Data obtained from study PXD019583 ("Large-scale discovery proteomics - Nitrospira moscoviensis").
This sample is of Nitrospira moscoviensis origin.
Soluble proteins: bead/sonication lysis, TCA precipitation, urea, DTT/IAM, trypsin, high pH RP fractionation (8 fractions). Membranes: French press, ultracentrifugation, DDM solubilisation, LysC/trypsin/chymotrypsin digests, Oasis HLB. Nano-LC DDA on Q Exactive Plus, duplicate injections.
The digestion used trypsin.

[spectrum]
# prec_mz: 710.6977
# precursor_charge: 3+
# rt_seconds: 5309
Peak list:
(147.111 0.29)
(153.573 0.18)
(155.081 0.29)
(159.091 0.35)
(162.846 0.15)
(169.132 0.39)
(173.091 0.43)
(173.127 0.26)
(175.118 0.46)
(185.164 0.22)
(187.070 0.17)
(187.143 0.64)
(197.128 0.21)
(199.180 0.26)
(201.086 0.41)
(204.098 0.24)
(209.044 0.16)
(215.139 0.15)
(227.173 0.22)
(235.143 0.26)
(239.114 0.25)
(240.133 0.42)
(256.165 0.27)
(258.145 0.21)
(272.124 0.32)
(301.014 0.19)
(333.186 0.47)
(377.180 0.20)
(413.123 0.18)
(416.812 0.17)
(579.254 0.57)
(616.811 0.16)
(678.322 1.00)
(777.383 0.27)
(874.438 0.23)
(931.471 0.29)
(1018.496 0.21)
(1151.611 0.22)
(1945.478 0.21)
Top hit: GSLLWTHFGISGPVVMDASR
Match confidence: 0.90
Monoisotopic mass: 2129.0728 Da
Precursor error: -0.7 ppm
Cleavages seen: 9 of 19
From protein: Putative Oxidoreductase with FAD/NAD(P)-binding domain (NITMOv2_4645, A0A0K2GJ98)
Protein positions: 236-255
Species: Nitrospira moscoviensis
Observed mass: 2129.071 Da
Residues whose order the peaks leave open: G1-L3, L4-I10, M16-D17, A18-S19
Matched peaks:
159.09,immonium W
175.12,y1
240.13,b3-H2O
258.15,b3
333.19,y3
579.25,y5
678.32,y6
777.38,y7
874.44,y8
931.47,y9
1018.50,y10